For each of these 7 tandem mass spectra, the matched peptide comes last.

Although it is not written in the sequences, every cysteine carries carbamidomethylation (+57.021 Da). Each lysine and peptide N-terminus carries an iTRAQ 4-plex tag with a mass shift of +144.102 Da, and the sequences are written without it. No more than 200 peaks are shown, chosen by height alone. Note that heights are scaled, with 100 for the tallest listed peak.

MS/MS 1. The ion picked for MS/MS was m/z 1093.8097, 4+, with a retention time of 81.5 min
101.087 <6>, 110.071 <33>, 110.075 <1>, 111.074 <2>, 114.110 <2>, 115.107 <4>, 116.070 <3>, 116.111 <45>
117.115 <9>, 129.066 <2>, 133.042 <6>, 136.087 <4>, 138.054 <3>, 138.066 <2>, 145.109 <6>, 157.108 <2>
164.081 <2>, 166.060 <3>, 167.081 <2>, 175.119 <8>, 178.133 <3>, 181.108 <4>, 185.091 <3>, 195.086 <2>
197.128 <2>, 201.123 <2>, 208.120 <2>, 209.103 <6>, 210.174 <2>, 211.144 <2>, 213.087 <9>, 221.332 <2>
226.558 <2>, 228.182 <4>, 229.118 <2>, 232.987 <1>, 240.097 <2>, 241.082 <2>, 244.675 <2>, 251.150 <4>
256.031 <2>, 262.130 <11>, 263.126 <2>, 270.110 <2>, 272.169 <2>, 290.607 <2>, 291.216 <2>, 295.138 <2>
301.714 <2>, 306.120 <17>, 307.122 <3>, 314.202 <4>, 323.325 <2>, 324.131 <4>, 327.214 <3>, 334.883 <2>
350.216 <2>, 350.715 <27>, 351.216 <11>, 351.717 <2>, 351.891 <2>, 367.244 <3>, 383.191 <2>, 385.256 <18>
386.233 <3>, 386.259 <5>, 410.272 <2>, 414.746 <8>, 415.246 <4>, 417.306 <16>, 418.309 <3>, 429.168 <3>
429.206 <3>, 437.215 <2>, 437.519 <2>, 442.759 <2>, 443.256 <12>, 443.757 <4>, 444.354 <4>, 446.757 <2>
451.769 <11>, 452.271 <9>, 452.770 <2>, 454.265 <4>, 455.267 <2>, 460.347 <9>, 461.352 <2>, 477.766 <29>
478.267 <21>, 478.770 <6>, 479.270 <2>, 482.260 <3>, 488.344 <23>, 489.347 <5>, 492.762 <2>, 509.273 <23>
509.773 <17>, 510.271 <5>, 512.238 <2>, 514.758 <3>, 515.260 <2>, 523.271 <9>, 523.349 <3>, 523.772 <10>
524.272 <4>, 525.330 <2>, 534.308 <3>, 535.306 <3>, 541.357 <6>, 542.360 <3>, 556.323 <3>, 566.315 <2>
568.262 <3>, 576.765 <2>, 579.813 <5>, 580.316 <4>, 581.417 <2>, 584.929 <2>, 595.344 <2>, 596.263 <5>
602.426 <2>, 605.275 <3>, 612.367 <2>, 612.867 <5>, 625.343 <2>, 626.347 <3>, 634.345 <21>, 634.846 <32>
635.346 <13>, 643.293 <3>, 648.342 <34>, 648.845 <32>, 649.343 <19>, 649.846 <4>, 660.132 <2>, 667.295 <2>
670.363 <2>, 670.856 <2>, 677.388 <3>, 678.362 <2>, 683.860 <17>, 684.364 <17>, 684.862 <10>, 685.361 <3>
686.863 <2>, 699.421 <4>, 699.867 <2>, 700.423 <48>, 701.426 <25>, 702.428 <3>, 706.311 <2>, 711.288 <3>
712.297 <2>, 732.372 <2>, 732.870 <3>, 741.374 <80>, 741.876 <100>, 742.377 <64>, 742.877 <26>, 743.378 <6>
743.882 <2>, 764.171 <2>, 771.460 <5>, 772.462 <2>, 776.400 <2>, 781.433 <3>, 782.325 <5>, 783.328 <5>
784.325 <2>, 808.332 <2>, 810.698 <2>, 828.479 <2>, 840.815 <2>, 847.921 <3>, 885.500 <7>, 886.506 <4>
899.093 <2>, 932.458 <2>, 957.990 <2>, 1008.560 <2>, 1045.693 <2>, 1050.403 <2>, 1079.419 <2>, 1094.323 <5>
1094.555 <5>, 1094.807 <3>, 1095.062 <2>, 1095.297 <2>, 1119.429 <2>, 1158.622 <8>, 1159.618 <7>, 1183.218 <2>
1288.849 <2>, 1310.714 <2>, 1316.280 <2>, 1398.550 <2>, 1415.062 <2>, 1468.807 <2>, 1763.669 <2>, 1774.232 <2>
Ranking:
* KAPDAGGCLHADPDLGVLCPTGCQLQEALLQQERPIR (fairly confident)
Precursor error: -0.7 ppm
Protein match: Fibrinogen beta chain (FGB, P02675)
Residues: 88-124
Precursor neutral mass: 4371.210 Da
Peak labels: immonium H (110.071), immonium H iso1 (111.074), reporter ion (114.110), reporter ion (115.107), reporter ion (116.111), reporter ion (117.115), int. AG (129.066), immonium C(cam) (133.042), cleaved tag (145.109), y1-H2O (157.108), y1 (175.119), int. HA-CO (181.108), int. PD-CO (185.091), int. DL-CO (201.123), int. HA (209.103), int. PI (211.144), int. PD (213.087), int. DL (229.118), b2 2+ (244.675), int. LH (251.150), int. HAD (324.131), b4 2+ (350.715), b4 2+ iso1 (351.216), b4 2+ iso2 (351.717), y3-H2O (367.244), int. PDLG (383.191), y3 (385.256), b5 2+ (386.233), y3 iso1 (386.259), b6 2+ (414.746), b6 2+ iso1 (415.246), b1 (417.306), b1 iso1 (418.309), int. LHAD (437.215), b7 2+ (443.256), b7 2+ iso1 (443.757), a2 (460.347), a2 iso1 (461.352), int. PDLGV (482.260), b2 (488.344), b2 iso1 (489.347), b8-NH3 2+ (514.758), b8-NH3 2+ iso1 (515.260), b8 2+ (523.271), y4-H2O (523.349), b8 2+ iso1 (523.772), b8 2+ iso2 (524.272), y4 (541.357), y4 iso1 (542.360), b9 2+ (579.813), b9 2+ iso1 (580.316), int. PDLGVL (595.344), y10 2+ (612.367), b10 2+ (648.342), b10 2+ iso1 (648.845), b10 2+ iso2 (649.343), b10 2+ iso3 (649.846), b11 2+ (683.860), b11 2+ iso1 (684.364), b11 2+ iso2 (684.862), b11 2+ iso3 (685.361), b4 (700.423), b4 iso1 (701.426), b4 iso2 (702.428), b12-H2O 2+ (732.372), b12-H2O 2+ iso1 (732.870), b12 2+ (741.374), b12 2+ iso1 (741.876), b12 2+ iso2 (742.377), b12 2+ iso3 (742.877), b5 (771.460), b5 iso1 (772.462), y6-NH3 (781.433), b6 (828.479), b7 (885.500), b7 iso1 (886.506), b16 2+ (932.458), b9 (1158.622), b9 iso1 (1159.618)

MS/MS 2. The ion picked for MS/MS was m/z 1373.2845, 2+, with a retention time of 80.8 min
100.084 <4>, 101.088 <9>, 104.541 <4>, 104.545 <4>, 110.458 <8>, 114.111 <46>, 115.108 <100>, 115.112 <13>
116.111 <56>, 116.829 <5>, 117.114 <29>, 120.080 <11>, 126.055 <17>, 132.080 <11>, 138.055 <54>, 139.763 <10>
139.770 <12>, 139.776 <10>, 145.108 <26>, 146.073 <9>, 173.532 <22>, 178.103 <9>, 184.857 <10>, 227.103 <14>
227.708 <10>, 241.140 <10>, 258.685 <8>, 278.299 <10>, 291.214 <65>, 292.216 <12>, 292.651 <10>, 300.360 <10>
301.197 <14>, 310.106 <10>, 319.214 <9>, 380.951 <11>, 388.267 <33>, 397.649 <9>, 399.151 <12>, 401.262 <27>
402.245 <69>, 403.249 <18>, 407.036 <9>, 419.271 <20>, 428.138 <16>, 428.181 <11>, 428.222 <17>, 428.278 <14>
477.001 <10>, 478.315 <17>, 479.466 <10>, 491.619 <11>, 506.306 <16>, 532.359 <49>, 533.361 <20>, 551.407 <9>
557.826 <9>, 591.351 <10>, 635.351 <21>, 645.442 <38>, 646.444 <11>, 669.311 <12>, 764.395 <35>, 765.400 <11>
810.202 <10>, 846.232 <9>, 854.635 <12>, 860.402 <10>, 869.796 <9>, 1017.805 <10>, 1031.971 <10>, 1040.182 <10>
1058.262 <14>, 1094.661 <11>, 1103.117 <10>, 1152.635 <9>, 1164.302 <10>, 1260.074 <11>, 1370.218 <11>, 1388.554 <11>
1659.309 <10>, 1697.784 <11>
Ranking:
* VYVEELKPTPEGDLEILLQK (fairly confident)
Precursor error: -1.2 ppm
Protein match: Beta-lactoglobulin (LGB, P02754)
Residues: 57-76
Precursor neutral mass: 2744.554 Da
Peak labels: reporter ion (114.111), reporter ion (115.108), reporter ion (115.112), reporter ion (116.111), reporter ion (117.114), cleaved tag (145.108), y1 (291.214), y1 iso1 (292.216), int. PEGD (399.151), y2-H2O (401.262), y2-NH3 (402.245), y2-NH3 iso1 (403.249), y2 (419.271), a3 (478.315), b3 (506.306), y3 (532.359), y3 iso1 (533.361), b4 (635.351), y4 (645.442), y4 iso1 (646.444), b5 (764.395), b5 iso1 (765.400)

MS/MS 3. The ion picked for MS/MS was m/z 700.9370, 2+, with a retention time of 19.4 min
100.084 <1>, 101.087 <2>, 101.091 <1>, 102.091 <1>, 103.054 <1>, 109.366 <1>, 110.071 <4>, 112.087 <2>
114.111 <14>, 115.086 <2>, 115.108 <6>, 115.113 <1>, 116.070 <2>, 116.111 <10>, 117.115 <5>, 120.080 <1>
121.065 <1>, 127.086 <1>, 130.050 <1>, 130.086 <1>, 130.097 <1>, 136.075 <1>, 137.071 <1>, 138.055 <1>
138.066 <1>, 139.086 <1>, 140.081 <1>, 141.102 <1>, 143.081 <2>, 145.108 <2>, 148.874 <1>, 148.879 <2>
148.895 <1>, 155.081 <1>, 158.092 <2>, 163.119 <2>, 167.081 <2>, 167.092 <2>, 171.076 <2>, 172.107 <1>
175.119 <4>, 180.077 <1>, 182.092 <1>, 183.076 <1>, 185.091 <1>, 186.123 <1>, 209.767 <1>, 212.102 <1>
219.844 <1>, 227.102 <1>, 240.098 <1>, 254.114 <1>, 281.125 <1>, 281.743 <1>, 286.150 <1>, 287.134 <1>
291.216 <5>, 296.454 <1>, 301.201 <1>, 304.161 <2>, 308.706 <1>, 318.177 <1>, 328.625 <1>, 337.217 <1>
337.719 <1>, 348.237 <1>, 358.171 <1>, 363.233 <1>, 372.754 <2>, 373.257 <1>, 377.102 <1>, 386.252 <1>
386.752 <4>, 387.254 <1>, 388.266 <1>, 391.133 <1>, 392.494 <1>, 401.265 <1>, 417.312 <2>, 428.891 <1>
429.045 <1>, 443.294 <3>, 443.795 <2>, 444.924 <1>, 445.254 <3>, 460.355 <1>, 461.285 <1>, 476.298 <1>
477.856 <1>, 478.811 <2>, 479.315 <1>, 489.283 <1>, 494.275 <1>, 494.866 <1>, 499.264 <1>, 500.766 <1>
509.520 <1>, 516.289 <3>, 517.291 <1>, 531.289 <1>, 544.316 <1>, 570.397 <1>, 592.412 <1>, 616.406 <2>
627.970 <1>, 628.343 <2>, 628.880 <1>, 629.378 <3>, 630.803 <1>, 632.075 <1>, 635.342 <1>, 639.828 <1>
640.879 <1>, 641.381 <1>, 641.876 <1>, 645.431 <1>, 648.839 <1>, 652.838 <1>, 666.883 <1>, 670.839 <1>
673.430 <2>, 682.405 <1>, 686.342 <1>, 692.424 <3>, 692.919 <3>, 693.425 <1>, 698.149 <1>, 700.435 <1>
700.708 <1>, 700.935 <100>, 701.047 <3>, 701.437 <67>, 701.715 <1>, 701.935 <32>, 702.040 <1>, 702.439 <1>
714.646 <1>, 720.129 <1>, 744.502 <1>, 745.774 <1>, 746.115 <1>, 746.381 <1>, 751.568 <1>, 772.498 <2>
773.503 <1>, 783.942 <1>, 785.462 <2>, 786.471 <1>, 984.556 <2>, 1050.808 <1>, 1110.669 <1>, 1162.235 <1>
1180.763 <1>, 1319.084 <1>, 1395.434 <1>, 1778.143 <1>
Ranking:
* KAQGVLAAQAR (fairly confident)
Precursor error: +6.5 ppm
Protein match: Laminin subunit beta-2 (LAMB2, P55268)
Residues: 1720-1730
Precursor neutral mass: 1399.859 Da
Peak labels: immonium R-NH3 (112.087), reporter ion (114.111), reporter ion (115.108), reporter ion (115.113), reporter ion (116.111), reporter ion (117.115), y1-NH3 (158.092), y1 (175.119), b5 2+ (386.752), b5 2+ iso1 (387.254), b1 (417.312), b6 2+ (443.294), b6 2+ iso1 (443.795), y4 (445.254), a2 (460.355), b7 2+ (478.811), b7 2+ iso1 (479.315), y5-NH3 (499.264), y5 (516.289), y5 iso1 (517.291), b3 (616.406), y6 (629.378), a4 (645.431), b4 (673.430), parent-NH3 2+ (692.424), parent 2+ (700.935), parent 2+ iso1 (701.437), parent 2+ iso2 (701.935), parent 2+ iso3 (702.439), a5 (744.502), b5 (772.498), b5 iso1 (773.503), y8 (785.462), y8 iso1 (786.471), y10 (984.556)

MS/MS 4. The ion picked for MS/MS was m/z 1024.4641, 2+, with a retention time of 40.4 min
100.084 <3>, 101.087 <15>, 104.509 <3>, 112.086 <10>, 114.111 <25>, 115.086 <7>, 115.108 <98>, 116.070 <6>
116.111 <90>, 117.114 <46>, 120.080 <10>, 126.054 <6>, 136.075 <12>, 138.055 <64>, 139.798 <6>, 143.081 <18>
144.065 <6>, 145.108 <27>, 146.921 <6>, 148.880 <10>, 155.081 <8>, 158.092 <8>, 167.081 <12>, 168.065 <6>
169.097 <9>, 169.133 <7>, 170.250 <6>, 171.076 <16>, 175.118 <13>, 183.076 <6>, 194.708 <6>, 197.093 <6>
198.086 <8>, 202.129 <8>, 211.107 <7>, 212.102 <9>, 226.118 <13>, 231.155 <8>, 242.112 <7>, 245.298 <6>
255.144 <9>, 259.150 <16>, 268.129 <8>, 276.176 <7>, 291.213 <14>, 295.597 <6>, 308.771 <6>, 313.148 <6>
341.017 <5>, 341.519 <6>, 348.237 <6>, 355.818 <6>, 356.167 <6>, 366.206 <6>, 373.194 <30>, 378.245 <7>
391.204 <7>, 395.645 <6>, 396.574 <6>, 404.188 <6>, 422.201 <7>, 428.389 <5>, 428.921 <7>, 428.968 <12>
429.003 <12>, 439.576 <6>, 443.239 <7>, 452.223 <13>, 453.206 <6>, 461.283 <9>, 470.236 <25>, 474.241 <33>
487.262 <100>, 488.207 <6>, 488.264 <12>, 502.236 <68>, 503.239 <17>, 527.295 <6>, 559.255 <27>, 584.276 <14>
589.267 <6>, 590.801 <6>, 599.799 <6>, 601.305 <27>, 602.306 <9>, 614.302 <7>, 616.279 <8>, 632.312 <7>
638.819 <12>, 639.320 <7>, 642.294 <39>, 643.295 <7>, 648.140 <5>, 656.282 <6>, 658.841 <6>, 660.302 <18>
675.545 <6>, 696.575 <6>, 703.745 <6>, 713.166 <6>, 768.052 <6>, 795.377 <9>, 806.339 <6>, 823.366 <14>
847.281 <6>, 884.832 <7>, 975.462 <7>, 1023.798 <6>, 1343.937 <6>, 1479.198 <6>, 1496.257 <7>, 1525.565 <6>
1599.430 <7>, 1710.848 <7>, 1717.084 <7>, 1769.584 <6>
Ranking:
* NNEGTYYSPNYNPQSR (confident)
Precursor error: -0.8 ppm
Protein match: Ceruloplasmin (CP, P00450)
Residues: 485-500
Precursor neutral mass: 2046.914 Da
Peak labels: immonium R-NH3 (112.086), reporter ion (114.111), reporter ion (115.108), reporter ion (116.111), reporter ion (117.114), immonium Y (136.075), cleaved tag (145.108), y1-NH3 (158.092), y1 (175.118), int. PN (212.102), int. PQ (226.118), a1 (231.155), b1 (259.150), int. PQS (313.148), b2-NH3 (356.167), b2 (373.194), y4-NH3 (470.236), a3 (474.241), y4 (487.262), y4 iso1 (488.264), b3 (502.236), b3 iso1 (503.239), b4 (559.255), y5-NH3 (584.276), y5 (601.305), y5 iso1 (602.306), a5 (632.312), b5-H2O (642.294), b5-H2O iso1 (643.295), b5 (660.302), a6 (795.377), b6-NH3 (806.339), b6 (823.366), y8 (975.462)

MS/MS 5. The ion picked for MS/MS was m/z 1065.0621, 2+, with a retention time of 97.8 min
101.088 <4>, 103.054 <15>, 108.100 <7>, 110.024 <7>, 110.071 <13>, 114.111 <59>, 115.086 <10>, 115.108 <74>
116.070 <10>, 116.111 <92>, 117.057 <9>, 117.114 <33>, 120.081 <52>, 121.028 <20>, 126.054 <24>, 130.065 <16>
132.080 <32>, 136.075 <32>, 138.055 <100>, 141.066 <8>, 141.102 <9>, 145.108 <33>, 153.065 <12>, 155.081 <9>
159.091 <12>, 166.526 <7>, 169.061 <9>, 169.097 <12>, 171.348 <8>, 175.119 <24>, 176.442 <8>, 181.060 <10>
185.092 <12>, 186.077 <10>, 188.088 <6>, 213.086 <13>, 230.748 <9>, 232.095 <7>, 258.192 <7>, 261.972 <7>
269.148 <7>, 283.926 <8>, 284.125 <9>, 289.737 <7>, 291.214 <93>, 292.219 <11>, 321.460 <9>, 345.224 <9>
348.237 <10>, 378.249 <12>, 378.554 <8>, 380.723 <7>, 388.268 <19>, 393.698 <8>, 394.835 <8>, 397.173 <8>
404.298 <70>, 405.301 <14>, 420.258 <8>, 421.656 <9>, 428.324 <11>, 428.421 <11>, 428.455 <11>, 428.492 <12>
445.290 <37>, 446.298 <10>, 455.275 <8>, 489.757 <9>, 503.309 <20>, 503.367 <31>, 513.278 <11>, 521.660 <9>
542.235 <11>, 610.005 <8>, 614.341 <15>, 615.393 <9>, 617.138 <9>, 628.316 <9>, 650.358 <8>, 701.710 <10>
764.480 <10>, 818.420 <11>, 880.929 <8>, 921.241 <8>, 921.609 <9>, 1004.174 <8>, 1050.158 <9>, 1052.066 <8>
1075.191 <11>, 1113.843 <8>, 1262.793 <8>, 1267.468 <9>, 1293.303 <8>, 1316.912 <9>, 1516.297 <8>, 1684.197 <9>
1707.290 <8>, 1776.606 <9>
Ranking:
* LSWTADEGVFDNFVLK (fairly confident)
Precursor error: +0.6 ppm
Protein match: Tenascin (TNC, P24821)
Residues: 1638-1653
Precursor neutral mass: 2128.110 Da
Peak labels: reporter ion (114.111), reporter ion (115.108), reporter ion (116.111), reporter ion (117.114), immonium F (120.081), cleaved tag (145.108), immonium W (159.091), b1 (258.192), y1 (291.214), y1 iso1 (292.219), b2 (345.224), y2 (404.298), y2 iso1 (405.301), a3 (503.309), y3 (503.367), b4-H2O (614.341), y5 (764.480), b6 (818.420)

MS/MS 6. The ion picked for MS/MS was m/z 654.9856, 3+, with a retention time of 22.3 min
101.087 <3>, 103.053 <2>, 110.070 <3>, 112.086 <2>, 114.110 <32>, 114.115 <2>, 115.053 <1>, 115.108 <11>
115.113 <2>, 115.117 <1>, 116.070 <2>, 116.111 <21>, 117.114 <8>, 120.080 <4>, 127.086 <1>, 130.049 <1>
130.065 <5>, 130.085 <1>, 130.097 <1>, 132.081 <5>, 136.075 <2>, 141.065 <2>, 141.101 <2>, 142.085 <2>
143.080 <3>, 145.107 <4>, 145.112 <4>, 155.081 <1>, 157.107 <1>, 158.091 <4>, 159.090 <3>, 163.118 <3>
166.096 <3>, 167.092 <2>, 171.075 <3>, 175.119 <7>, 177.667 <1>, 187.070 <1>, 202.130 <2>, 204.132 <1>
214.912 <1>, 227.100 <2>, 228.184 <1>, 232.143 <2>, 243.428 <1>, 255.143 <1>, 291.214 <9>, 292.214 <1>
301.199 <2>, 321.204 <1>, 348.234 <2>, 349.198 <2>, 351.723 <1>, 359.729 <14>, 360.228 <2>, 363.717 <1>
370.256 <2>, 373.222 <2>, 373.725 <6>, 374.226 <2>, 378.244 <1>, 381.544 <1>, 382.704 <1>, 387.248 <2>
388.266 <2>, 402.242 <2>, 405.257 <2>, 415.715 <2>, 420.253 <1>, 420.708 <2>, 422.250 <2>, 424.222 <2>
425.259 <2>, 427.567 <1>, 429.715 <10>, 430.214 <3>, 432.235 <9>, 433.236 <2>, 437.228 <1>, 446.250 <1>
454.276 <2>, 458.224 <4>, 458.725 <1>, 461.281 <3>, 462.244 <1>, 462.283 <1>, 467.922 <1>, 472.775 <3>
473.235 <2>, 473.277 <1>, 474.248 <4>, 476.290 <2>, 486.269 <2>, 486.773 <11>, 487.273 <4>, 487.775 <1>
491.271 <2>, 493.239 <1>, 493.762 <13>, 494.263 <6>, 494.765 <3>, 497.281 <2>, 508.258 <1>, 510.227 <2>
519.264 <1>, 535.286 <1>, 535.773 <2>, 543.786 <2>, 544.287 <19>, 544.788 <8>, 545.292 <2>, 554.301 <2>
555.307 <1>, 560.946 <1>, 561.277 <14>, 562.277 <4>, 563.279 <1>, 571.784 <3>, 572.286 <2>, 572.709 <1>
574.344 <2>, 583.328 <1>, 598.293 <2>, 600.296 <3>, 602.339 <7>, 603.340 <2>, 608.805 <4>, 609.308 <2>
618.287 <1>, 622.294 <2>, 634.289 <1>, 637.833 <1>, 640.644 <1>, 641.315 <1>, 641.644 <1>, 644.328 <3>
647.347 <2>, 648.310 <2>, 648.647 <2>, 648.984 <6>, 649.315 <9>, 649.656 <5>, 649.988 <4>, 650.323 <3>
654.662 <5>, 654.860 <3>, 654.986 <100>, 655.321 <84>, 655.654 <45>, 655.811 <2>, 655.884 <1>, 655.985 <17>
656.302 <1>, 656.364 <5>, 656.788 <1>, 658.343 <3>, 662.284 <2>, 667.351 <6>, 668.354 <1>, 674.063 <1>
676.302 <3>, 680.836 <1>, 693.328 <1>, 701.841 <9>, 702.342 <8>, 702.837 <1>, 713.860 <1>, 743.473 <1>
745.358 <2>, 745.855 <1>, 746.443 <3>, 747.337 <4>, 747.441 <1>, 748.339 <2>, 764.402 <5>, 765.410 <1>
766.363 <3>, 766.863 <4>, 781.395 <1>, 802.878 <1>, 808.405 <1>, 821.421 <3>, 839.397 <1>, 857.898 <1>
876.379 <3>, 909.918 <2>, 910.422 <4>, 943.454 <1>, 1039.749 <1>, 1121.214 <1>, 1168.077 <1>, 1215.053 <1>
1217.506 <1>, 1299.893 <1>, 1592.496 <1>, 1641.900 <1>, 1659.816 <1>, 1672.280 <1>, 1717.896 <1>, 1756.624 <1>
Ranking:
* SQNKPEDEADEWAR (confident)
Precursor error: +1.4 ppm
Protein match: LIM domain-binding protein 3 (LDB3, O75112)
Residues: 252-265
Precursor neutral mass: 1961.935 Da
Peak labels: immonium R-NH3 (112.086), reporter ion (114.110), reporter ion (114.115), reporter ion (115.108), reporter ion (115.113), reporter ion (115.117), reporter ion (116.111), reporter ion (117.114), y1-H2O (157.107), y1-NH3 (158.091), immonium W (159.090), y1 (175.119), b1 (232.143), b4 2+ (373.725), b4 2+ iso1 (374.226), b5 2+ (422.250), y3 (432.235), y3 iso1 (433.236), a3 (446.250), b3 (474.248), b6 2+ (486.773), b6 2+ iso1 (487.273), b6 2+ iso2 (487.775), b7-H2O 2+ (535.286), b7-NH3 2+ (535.773), b7 2+ (544.287), b7 2+ iso1 (544.788), b7 2+ iso2 (545.292), y4 (561.277), y4 iso1 (562.277), y4 iso2 (563.279), b8-NH3 2+ (600.296), b8 2+ (608.805), b8 2+ iso1 (609.308), b9 2+ (644.328), parent-H2O 3+ (648.984), parent-NH3 3+ (649.315), parent 3+ (654.986), parent 3+ iso1 (655.321), parent 3+ iso2 (655.654), parent 3+ iso3 (655.985), y5 (676.302), b10-NH3 2+ (693.328), b10 2+ (701.841), b10 2+ iso1 (702.342), y11 2+ (745.358), y11 2+ iso1 (745.855), b4 (746.443), y6 (747.337), b4 iso1 (747.441), y6 iso1 (748.339), b11 2+ (766.363), b11 2+ iso1 (766.863), y13-NH3 2+ (857.898), y7 (876.379), y10 (1217.506)

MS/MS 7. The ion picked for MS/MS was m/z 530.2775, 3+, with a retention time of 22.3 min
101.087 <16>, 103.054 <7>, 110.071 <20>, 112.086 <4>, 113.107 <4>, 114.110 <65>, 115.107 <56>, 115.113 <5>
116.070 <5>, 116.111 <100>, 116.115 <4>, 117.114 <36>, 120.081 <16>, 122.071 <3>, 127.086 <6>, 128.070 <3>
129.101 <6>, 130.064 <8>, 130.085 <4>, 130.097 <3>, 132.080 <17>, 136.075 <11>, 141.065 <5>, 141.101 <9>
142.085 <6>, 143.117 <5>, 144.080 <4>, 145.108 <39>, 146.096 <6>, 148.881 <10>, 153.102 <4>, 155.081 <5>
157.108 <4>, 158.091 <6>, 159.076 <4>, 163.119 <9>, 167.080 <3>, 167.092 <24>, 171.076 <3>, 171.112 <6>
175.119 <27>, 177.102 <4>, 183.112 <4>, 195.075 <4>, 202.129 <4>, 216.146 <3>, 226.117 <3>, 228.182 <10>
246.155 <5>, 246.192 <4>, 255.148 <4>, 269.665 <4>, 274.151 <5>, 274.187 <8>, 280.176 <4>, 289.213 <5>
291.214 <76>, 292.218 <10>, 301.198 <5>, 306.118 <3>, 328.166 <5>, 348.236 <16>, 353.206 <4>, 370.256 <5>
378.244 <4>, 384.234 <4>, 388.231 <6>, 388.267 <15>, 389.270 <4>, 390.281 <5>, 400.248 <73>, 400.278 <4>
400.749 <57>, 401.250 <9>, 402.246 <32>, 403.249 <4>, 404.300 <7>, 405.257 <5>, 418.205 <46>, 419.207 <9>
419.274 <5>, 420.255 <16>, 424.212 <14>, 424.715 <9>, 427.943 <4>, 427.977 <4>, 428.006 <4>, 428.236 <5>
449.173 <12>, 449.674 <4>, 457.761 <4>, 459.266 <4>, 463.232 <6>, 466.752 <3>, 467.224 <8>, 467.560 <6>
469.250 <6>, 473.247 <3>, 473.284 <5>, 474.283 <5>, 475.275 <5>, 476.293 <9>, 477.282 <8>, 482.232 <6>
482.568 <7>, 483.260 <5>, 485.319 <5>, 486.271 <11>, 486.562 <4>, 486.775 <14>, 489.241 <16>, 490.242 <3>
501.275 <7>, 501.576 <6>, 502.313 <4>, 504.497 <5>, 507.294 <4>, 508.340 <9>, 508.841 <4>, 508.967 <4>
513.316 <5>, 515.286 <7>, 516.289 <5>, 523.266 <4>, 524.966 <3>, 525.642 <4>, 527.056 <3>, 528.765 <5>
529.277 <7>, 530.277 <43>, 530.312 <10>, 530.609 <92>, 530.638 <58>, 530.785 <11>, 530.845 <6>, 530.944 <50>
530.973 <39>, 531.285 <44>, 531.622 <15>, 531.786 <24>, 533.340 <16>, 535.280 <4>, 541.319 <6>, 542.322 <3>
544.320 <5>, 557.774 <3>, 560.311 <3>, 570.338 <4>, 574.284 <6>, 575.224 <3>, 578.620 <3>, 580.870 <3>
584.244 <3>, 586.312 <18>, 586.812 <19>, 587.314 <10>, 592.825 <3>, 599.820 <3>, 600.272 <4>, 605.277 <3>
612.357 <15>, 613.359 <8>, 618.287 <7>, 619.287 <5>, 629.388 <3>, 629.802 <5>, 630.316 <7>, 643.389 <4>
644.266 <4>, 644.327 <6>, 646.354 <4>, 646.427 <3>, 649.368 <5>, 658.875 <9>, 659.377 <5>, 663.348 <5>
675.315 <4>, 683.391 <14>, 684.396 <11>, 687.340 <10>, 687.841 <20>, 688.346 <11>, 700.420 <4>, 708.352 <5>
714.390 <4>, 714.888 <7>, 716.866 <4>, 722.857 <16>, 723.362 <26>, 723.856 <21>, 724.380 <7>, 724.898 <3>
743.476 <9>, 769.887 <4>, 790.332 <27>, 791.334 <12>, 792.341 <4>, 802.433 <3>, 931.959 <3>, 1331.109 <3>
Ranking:
* ASDAEGDVAALNRR (confident)
Precursor error: +1.3 ppm
Protein match: Isoform 2 of Tropomyosin alpha-4 chain (TPM4, P67936-2)
Residues: 78-91
Precursor neutral mass: 1587.811 Da
Peak labels: immonium R-NH3 (112.086), reporter ion (114.110), reporter ion (115.107), reporter ion (115.113), reporter ion (116.111), reporter ion (116.115), reporter ion (117.114), cleaved tag (145.108), y1-H2O (157.108), y1-NH3 (158.091), y1 (175.119), b1 (216.146), int. LNR (384.234), y7 2+ (400.248), y7 2+ iso1 (400.749), y7 2+ iso2 (401.250), b3 (418.205), b3 iso1 (419.207), y3-NH3 (428.236), y8 2+ (457.761), y9 2+ (486.271), b4 (489.241), b4 iso1 (490.242), parent 3+ (530.277), y4-NH3 (541.319), y4-NH3 iso1 (542.322), y11 2+ (586.312), y11 2+ iso1 (586.812), y11 2+ iso2 (587.314), b5-H2O (600.272), y5-NH3 (612.357), y5-NH3 iso1 (613.359), b5 (618.287), b5 iso1 (619.287), y5 (629.388), y6-NH3 (683.391), y6-NH3 iso1 (684.396), y13 2+ (687.340), y6 (700.420), b7 (790.332), b7 iso1 (791.334), b7 iso2 (792.341)

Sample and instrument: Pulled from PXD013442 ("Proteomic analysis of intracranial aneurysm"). The sample comes from Homo sapiens. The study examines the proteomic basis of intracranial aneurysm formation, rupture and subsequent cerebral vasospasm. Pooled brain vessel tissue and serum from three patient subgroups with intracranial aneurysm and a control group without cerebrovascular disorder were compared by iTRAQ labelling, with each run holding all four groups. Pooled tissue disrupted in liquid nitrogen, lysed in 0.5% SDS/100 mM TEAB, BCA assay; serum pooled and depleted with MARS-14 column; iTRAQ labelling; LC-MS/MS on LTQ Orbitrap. Conditions of this sample: material: brain vessel tissue; groups in itraq mix: control and three intracranial aneurysm subgroups (pooled). Peptides were produced with trypsin as the protease. Spectra were acquired by HCD fragmentation; the instrument was LTQ Orbitrap.